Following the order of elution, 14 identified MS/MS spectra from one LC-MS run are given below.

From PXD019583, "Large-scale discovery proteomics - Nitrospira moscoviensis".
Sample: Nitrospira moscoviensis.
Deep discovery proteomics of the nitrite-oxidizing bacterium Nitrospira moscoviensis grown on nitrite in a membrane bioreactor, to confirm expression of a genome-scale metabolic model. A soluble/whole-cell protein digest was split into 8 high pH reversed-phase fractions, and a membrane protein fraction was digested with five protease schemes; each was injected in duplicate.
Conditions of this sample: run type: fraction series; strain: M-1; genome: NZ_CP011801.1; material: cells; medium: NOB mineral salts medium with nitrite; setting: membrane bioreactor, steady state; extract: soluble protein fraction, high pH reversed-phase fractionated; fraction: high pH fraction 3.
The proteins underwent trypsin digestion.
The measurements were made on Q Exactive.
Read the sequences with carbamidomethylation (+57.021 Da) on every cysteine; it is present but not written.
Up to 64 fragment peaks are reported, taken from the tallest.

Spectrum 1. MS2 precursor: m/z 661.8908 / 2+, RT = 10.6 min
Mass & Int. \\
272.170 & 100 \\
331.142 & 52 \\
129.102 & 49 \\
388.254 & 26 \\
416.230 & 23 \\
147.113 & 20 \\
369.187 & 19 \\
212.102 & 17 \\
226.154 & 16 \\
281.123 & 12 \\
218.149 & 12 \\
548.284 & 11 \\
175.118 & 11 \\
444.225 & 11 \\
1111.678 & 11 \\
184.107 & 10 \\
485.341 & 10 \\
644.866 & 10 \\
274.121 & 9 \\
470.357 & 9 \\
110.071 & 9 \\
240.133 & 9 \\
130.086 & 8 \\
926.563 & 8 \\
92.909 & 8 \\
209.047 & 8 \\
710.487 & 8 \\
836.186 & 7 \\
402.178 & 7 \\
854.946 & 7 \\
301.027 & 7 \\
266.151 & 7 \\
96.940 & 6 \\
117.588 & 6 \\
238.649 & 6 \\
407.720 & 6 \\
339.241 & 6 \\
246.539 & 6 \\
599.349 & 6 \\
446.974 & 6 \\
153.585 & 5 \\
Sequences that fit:
1. NPSVNTPKPIKK [90%]
Error: -3.6 ppm
Source protein: Putative Monoheme cytochrome c (NITMOv2_0733, A0A0K2G8I5)
Peak identities: {"147.113": "y1", "485.341": "y4", "710.487": "y6", "1111.678": "y10", "212.102": "b2", "129.102": "y1-18", "130.086": "y1-17", "281.123": "b3-18", "184.107": "a2"}

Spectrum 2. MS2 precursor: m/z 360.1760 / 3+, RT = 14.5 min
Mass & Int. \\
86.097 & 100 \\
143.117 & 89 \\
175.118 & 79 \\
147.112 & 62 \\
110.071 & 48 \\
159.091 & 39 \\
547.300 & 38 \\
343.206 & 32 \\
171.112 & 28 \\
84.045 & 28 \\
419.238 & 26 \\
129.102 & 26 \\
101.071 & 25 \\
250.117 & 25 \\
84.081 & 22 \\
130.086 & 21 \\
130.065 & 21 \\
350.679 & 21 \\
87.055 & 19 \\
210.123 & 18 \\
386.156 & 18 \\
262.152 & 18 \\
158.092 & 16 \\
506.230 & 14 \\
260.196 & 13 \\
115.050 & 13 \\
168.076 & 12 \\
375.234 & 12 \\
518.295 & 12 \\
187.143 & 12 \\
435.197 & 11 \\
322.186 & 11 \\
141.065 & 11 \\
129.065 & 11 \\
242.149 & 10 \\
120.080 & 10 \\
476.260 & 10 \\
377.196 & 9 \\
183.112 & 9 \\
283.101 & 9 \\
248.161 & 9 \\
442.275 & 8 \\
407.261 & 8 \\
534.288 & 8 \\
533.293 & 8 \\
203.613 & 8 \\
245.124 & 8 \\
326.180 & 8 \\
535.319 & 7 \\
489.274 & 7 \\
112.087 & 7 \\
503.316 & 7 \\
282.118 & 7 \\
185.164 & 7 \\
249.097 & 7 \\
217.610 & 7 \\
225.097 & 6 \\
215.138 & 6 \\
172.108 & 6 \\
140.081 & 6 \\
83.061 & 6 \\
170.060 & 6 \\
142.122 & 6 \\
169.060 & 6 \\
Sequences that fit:
1. EHHWNISR [98%]
Error: -3.9 ppm
Source protein: Nitrogen assimilation regulatory protein NtrX (ntrX, A0A0K2G9K9)
Peak identities: {"175.118": "y1", "262.152": "y2", "375.234": "y3", "489.274": "y4", "158.092": "y1-17", "245.124": "y2-17", "249.097": "b2-18", "386.156": "b3-18", "84.045": "imm(E-18)", "86.097": "imm(L/I)", "87.055": "imm(N)", "110.071": "imm(H)", "112.087": "imm(R-17)", "159.091": "imm(W)"}

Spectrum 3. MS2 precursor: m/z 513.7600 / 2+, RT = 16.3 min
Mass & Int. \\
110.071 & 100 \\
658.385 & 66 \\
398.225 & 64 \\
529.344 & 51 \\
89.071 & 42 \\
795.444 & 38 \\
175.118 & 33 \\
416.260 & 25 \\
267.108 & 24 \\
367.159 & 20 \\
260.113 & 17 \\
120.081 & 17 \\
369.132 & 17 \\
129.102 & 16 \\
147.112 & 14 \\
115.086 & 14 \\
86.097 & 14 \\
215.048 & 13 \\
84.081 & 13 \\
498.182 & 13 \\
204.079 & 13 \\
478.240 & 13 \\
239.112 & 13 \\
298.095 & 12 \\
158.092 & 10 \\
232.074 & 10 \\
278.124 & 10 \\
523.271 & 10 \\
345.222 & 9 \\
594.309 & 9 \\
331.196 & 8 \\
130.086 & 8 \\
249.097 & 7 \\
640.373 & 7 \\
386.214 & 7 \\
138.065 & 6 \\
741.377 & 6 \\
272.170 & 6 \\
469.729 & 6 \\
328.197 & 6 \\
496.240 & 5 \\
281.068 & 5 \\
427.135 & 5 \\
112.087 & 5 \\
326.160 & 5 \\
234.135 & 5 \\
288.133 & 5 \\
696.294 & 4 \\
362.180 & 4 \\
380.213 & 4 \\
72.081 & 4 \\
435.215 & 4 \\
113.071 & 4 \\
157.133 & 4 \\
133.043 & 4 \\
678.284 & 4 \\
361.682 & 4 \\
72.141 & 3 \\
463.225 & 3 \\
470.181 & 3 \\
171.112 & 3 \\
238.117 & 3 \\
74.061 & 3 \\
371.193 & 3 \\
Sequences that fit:
1. ACHEIAGLR [99%]
Error: -2.1 ppm
Source protein: DUF3209 domain-containing protein (NITMOv2_1591, A0A0K2GAP3)
Peak identities: {"175.118": "y1", "345.222": "y3", "416.260": "y4", "529.344": "y5", "658.385": "y6", "795.444": "y7", "398.225": "y7^2", "478.240": "y8^2", "232.074": "b2", "369.132": "b3", "158.092": "y1-17", "328.197": "y3-17", "640.373": "y6-18", "469.729": "y8-17^2", "204.079": "a2", "171.112": "int GL", "239.112": "int HE-28", "249.097": "int HE-18", "267.108": "int HE", "298.095": "int CH", "371.193": "int EIAG", "427.135": "int CHE", "86.097": "imm(L/I)", "110.071": "imm(H)", "112.087": "imm(R-17)", "133.043": "imm(C(cam))"}

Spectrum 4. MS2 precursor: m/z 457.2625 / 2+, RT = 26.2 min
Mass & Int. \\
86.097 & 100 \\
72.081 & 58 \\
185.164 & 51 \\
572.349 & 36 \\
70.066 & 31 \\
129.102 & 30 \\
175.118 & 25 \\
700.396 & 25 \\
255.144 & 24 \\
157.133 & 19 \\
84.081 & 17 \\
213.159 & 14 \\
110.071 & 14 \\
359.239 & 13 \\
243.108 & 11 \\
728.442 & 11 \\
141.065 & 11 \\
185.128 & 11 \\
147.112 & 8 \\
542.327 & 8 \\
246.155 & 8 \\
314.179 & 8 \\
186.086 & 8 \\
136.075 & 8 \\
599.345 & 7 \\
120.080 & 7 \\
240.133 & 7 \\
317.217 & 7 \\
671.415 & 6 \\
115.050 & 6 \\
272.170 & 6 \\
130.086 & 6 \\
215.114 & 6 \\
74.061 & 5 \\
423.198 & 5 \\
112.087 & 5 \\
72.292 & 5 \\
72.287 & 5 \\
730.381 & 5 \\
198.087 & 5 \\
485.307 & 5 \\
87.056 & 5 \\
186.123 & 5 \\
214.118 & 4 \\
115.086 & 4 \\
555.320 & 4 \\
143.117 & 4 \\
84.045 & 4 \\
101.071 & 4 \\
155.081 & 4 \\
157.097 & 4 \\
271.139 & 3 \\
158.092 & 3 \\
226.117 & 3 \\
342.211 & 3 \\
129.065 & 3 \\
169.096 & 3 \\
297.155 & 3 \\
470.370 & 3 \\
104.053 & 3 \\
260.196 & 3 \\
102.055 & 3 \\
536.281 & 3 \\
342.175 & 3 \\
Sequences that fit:
1. GGAGVNVLAR [99%]
Error: -4.0 ppm
Source protein: Nicotinate-nucleotide--dimethylbenzimidazole phosphoribosyltransferase (cobT, A0A0K2GCC8)
Peak identities: {"175.118": "y1", "246.155": "y2", "359.239": "y3", "572.349": "y5", "671.415": "y6", "728.442": "y7", "115.050": "b2", "186.086": "b3", "243.108": "b4", "342.175": "b5", "342.211": "y3-17", "555.320": "y5-17", "87.056": "a2", "158.092": "a3", "215.114": "a4", "314.179": "a5", "101.071": "int GA-28", "129.065": "int GA", "129.102": "int GV-28", "157.097": "int GV", "157.133": "int LA-28", "185.128": "int LA", "186.123": "int VN-28", "214.118": "int VN", "271.139": "int GVN", "72.081": "imm(V)", "86.097": "imm(L/I)", "112.087": "imm(R-17)"}
Apparently also in the isolation window: LVTGGPAGLK (2+), giving y1 147.112, b2 213.159, y2 260.196, y3 317.217, y5 485.307, y6 542.327, y7 599.345, y8 700.396

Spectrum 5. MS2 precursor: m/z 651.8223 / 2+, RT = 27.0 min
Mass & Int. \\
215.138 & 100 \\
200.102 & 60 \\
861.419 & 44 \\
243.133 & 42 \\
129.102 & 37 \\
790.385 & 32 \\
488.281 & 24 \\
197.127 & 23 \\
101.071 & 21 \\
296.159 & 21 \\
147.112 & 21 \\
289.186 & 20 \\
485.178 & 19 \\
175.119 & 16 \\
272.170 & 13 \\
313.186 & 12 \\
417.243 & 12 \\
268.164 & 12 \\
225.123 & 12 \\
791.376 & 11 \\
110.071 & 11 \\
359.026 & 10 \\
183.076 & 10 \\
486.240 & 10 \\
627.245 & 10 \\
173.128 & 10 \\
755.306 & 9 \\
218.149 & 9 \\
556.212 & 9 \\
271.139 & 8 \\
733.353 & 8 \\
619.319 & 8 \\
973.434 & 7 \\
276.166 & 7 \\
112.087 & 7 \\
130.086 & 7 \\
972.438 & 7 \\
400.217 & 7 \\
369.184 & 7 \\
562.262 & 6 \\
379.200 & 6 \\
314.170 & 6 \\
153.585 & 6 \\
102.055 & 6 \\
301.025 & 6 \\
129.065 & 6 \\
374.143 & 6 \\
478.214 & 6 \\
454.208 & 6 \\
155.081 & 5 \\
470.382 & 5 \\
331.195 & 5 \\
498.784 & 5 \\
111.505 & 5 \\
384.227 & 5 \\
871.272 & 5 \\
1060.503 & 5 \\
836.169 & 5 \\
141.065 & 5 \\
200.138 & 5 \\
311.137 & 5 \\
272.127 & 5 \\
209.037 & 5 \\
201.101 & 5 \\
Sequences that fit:
1. ELAQAGNMAQAAK [99%]
Error: -7.5 ppm
Source protein: NmrA-like family domain-containing protein 1 (NMRAL, A0A0K2GHQ7)
Peak identities: {"147.112": "y1", "218.149": "y2", "289.186": "y3", "417.243": "y4", "488.281": "y5", "619.319": "y6", "790.385": "y8", "861.419": "y9", "243.133": "b2", "314.170": "b3", "129.102": "y1-18", "130.086": "y1-17", "200.138": "y2-18", "400.217": "y4-17", "225.123": "b2-18", "296.159": "b3-18", "102.055": "a1", "215.138": "a2", "129.065": "int AG", "200.102": "int AQ", "271.139": "int AQA", "313.186": "int LAQ", "101.071": "imm(Q)"}

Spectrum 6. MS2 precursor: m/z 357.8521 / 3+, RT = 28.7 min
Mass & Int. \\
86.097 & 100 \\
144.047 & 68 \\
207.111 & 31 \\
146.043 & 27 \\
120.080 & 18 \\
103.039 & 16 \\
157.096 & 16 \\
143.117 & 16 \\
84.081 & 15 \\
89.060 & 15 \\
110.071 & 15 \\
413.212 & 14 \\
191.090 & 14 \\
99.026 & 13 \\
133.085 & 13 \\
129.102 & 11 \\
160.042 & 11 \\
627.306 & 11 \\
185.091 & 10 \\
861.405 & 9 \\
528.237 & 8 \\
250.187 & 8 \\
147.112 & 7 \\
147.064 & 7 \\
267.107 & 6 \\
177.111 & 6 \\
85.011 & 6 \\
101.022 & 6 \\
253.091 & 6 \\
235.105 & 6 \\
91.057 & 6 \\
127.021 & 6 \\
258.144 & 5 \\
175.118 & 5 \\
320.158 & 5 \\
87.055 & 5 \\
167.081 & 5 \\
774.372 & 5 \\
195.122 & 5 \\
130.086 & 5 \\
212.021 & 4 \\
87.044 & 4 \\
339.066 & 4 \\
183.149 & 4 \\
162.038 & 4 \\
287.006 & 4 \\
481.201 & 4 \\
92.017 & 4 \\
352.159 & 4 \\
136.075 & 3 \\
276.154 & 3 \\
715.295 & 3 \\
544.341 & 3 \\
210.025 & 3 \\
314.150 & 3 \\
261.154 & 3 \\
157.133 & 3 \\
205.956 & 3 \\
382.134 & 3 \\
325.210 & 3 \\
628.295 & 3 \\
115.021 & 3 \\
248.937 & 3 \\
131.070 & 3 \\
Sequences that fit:
1. LPSFVDHEK [99%]
Error: -4.8 ppm
Source protein: Putative Heat shock protein Hsp20 (NITMOv2_0607, A0A0K2G7W0)
Peak identities: {"147.112": "y1", "276.154": "y2", "413.212": "y3", "207.111": "y3^2", "528.237": "y4", "627.306": "y5", "774.372": "y6", "861.405": "y7", "320.158": "y8^3", "129.102": "y1-18", "130.086": "y1-17", "258.144": "y2-18", "183.149": "a2", "352.159": "int VDH", "382.134": "int DHE", "481.201": "int VDHE", "84.081": "imm(K-17)", "86.097": "imm(L/I)", "110.071": "imm(H)", "120.080": "imm(F)"}

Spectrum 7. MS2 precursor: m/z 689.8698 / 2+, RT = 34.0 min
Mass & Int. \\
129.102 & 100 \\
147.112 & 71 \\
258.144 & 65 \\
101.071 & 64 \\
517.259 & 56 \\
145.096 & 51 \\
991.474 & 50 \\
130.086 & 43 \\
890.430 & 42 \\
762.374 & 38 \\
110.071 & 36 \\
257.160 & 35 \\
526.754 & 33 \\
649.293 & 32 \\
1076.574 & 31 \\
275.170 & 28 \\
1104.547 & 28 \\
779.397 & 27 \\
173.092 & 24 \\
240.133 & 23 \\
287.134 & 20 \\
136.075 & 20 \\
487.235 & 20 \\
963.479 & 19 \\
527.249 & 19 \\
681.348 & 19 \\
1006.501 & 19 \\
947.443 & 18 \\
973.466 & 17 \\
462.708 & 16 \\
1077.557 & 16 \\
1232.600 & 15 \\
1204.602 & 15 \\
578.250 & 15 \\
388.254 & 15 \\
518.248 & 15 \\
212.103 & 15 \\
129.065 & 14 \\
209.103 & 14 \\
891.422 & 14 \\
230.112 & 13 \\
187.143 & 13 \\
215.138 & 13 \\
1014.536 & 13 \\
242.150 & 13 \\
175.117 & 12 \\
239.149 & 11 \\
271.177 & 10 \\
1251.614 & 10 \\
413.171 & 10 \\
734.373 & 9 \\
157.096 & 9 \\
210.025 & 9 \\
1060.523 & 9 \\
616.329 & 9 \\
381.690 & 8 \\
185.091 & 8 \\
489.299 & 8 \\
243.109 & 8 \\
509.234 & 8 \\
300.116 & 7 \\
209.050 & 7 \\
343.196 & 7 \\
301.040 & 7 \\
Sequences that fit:
1. RYEEALQTLQK [99%]
Error: -0.1 ppm
Source protein: Uncharacterized protein (NITMOv2_0971, A0A0K2G8Y3)
Peak identities: {"147.112": "y1", "275.170": "y2", "388.254": "y3", "489.299": "y4", "578.250": "b4", "649.293": "b5", "762.374": "b6", "381.690": "b6^2", "890.430": "b7", "991.474": "b8", "1104.547": "b9", "1232.600": "b10", "129.102": "y1-18", "130.086": "y1-17", "257.160": "y2-18", "258.144": "y2-17", "1204.602": "y10-18", "973.466": "b8-18", "487.235": "b8-18^2", "734.373": "a6", "963.479": "a8", "681.348": "precursor-17^2", "343.196": "int LQT", "101.071": "imm(Q)", "136.075": "imm(Y)"}

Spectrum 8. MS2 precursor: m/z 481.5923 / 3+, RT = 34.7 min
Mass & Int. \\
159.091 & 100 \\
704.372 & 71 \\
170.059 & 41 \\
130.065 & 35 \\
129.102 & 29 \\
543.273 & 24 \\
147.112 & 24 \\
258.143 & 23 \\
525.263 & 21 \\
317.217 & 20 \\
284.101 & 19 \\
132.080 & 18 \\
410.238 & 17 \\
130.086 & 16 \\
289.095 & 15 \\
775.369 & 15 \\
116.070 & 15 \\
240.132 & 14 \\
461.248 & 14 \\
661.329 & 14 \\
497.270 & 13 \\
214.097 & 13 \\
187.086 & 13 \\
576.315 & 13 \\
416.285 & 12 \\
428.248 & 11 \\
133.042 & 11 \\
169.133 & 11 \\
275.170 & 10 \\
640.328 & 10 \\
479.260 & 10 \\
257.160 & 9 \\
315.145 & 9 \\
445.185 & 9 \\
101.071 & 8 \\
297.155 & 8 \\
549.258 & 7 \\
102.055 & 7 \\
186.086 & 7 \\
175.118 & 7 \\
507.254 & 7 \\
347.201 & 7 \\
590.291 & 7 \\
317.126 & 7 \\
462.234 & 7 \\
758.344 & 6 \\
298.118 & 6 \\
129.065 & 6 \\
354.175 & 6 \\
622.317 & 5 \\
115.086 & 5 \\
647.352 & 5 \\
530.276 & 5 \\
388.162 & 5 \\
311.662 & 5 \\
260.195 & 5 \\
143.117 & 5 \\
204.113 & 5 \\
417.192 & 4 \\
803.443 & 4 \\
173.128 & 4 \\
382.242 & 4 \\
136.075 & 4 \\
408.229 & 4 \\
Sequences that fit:
1. EKAVDPVGACVGIK [99%]
Error: -3.3 ppm
Source protein: Transcription termination/antitermination protein NusA (nusA, A0A0K2GIS2)
Peak identities: {"147.112": "y1", "260.195": "y2", "317.217": "y3", "416.285": "y4", "576.315": "y5", "647.352": "y6", "704.372": "y7", "803.443": "y8", "258.143": "b2", "428.248": "b4", "543.273": "b5", "640.328": "b6", "129.102": "y1-18", "130.086": "y1-17", "240.132": "b2-18", "410.238": "b4-18", "525.263": "b5-18", "622.317": "b6-18", "311.662": "b6-18^2", "102.055": "a1", "289.095": "int GAC", "317.126": "int CVG", "388.162": "int VGAC", "133.042": "imm(C(cam))"}
Apparently also in the isolation window: WNAEWQK (2+), giving y2 275.170, y3 461.248, y4 590.291, y5 661.329, y6 775.369

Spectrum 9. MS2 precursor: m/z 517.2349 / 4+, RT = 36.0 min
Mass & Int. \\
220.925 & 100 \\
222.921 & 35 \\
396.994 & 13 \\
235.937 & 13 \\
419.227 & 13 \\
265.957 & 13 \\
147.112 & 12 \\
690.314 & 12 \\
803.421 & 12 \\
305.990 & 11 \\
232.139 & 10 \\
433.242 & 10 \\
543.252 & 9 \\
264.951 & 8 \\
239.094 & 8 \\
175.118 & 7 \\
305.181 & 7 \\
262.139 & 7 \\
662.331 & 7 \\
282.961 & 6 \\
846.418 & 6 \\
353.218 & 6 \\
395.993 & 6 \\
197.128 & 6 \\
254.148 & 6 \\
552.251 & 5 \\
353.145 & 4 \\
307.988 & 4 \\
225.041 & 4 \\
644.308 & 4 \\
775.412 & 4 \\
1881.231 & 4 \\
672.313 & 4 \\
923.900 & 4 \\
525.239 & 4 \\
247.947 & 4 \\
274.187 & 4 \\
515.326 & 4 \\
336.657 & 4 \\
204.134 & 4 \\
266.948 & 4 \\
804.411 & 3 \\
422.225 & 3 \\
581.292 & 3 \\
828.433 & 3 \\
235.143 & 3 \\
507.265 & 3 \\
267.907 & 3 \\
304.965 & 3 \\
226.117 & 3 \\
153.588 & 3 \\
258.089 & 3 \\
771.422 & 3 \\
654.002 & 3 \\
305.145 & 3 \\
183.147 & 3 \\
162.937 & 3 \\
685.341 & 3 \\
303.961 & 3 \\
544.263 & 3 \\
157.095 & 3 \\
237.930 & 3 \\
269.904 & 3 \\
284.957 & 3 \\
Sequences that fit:
1. EREQFLCPCHQGVYDK [90%]
Error: -2.0 ppm
Source protein: Putative quinol-cytochrome c reductase, iron sulfur subunit (NITMOv2_1279, A0A0K2GAT1)
Peak identities: {"147.112": "y1", "262.139": "y2", "581.292": "y5", "846.418": "y7", "552.251": "y9^2", "543.252": "b4", "690.314": "b5", "525.239": "b4-18", "672.313": "b5-18", "336.657": "b5-18^2"}

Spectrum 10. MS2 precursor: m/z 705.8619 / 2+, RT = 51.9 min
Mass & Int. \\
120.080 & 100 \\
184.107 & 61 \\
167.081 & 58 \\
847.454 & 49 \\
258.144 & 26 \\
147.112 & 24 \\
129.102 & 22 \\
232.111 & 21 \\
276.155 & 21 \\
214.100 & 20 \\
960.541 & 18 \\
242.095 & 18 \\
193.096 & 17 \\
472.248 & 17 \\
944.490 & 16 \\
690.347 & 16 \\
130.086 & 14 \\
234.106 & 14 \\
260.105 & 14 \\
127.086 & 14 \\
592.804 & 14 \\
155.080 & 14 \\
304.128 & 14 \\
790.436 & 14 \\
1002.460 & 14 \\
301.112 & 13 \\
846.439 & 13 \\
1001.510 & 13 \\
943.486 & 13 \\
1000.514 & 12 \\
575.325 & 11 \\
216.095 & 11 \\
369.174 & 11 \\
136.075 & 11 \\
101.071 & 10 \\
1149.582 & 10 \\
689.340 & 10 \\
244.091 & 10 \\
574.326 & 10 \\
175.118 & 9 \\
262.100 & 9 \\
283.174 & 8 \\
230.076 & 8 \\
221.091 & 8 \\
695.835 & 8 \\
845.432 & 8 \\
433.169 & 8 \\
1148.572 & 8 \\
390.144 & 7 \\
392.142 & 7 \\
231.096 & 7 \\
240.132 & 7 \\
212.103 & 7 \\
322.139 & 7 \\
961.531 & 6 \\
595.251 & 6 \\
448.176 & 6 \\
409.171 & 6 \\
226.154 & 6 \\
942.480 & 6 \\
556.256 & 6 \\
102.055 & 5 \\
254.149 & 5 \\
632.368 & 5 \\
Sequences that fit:
1. GYTELGGTGLTVSR [99%]
Error: -4.1 ppm
Source protein: DUF255 domain-containing protein (NITMOv2_2100, A0A0K2GD45)
Peak identities: {"175.118": "y1", "632.368": "y6", "790.436": "y8", "847.454": "y9", "960.541": "y10", "221.091": "b2", "322.139": "b3", "304.128": "b3-18", "433.169": "b4-18", "193.096": "a2", "102.055": "imm(E)", "136.075": "imm(Y)"}

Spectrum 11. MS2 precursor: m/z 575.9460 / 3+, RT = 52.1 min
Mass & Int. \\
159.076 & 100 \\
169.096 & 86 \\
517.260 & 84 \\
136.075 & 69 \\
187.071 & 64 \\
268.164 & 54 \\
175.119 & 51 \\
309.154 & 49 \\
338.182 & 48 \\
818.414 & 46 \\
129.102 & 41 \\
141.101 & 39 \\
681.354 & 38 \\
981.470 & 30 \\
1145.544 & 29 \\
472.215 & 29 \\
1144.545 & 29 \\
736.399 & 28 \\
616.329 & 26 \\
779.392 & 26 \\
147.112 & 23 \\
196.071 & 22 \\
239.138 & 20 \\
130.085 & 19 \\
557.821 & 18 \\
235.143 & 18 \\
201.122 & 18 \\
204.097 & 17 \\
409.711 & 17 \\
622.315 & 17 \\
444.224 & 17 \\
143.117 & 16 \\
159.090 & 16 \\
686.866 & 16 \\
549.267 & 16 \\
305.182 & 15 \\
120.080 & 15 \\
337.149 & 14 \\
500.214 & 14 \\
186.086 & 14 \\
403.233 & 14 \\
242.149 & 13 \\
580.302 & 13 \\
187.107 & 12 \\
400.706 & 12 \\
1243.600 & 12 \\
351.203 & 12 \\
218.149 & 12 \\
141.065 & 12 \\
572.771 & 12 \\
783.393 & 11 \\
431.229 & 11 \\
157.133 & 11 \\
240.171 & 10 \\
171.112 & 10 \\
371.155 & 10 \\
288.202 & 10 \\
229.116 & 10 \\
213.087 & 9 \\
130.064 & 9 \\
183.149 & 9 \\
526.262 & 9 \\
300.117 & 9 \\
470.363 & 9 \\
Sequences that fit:
1. DAQPAVYYHTIEYR [99%]
Error: +0.2 ppm
Source protein: DUF1015 domain-containing protein (NITMOv2_3738, A0A0K2GH05)
Peak identities: {"175.119": "y1", "338.182": "y2", "580.302": "y4", "681.354": "y5", "818.414": "y6", "409.711": "y6^2", "981.470": "y7", "1144.545": "y8", "572.771": "y8^2", "1243.600": "y9", "622.315": "y9^2", "187.071": "b2", "400.706": "y6-18^2", "159.076": "a2", "268.164": "int PAV", "431.229": "int PAVY", "136.075": "imm(Y)", "1145.544": "y8 iso1"}

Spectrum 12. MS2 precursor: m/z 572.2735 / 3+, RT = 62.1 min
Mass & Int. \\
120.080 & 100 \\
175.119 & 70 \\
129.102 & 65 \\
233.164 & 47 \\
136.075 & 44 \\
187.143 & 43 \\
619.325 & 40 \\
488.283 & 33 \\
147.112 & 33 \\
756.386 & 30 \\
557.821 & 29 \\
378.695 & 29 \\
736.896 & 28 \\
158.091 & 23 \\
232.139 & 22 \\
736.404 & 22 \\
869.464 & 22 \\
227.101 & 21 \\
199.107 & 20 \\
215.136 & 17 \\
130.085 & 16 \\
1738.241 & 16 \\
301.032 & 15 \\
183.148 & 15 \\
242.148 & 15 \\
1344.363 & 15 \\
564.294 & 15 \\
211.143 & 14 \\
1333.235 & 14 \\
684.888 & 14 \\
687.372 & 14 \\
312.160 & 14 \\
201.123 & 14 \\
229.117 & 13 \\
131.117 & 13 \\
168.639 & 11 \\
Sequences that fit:
1. FLPEDEDIHMAIER [90%]
Error: -2.7 ppm
Source protein: Argininosuccinate lyase (argH, A0A0K2G7A4)
Peak identities: {"175.119": "y1", "488.283": "y4", "619.325": "y5", "756.386": "y6", "378.695": "y6^2", "869.464": "y7", "158.091": "y1-17", "233.164": "a2", "183.148": "int LP-28", "199.107": "int PE-28", "201.123": "int DI-28", "211.143": "int LP", "227.101": "int PE", "229.117": "int DI", "120.080": "imm(F)"}

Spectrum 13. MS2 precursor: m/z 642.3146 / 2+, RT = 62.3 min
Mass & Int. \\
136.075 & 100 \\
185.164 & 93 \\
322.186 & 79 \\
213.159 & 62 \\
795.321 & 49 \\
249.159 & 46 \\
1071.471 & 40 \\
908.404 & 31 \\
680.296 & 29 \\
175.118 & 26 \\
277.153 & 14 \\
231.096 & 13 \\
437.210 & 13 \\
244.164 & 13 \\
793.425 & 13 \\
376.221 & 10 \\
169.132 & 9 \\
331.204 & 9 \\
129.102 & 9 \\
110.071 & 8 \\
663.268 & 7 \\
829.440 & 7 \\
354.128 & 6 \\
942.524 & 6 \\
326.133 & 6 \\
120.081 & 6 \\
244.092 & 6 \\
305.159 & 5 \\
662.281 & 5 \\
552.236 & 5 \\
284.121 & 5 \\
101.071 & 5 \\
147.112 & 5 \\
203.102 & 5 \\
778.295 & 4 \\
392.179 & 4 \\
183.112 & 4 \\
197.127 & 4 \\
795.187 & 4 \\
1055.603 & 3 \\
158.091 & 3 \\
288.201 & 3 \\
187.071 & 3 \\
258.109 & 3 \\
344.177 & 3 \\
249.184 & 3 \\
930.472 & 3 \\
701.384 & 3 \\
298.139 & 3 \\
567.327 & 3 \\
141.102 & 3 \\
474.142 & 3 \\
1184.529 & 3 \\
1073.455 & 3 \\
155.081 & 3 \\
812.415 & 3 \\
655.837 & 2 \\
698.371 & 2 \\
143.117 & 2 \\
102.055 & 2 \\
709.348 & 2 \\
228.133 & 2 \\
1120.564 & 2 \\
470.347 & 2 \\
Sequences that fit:
1. VLYIDQDDFR [99%]
Error: -3.7 ppm
Source protein: Glutamine--tRNA ligase (glnS, A0A0K2GIC4)
Peak identities: {"175.118": "y1", "322.186": "y2", "437.210": "y3", "552.236": "y4", "680.296": "y5", "795.321": "y6", "908.404": "y7", "1071.471": "y8", "213.159": "b2", "376.221": "b3", "158.091": "y1-17", "305.159": "y2-17", "662.281": "y5-18", "663.268": "y5-17", "778.295": "y6-17", "185.164": "a2", "244.092": "int DQ", "249.159": "int LY-28", "277.153": "int LY", "392.179": "int YID", "474.142": "int DQDD", "101.071": "imm(Q)", "120.081": "imm(F)", "136.075": "imm(Y)"}

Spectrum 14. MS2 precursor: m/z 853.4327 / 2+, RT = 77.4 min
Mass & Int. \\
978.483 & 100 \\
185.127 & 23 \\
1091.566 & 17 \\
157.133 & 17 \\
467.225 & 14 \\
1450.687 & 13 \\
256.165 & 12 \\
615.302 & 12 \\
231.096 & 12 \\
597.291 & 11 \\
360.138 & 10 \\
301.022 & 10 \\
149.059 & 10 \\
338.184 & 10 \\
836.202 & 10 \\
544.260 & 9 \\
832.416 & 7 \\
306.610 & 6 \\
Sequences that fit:
1. ALATEEIPSVIDEYR [90%]
Error: -3.6 ppm
Source protein: N-ethylmaleimide reductase (nemA, A0A0K2G676)
Peak identities: {"338.184": "y2", "467.225": "y3", "978.483": "y8", "1091.566": "y9", "1450.687": "y12", "185.127": "b2", "256.165": "b3", "615.302": "b6", "597.291": "b6-18", "157.133": "a2", "231.096": "int TE", "360.138": "int TEE"}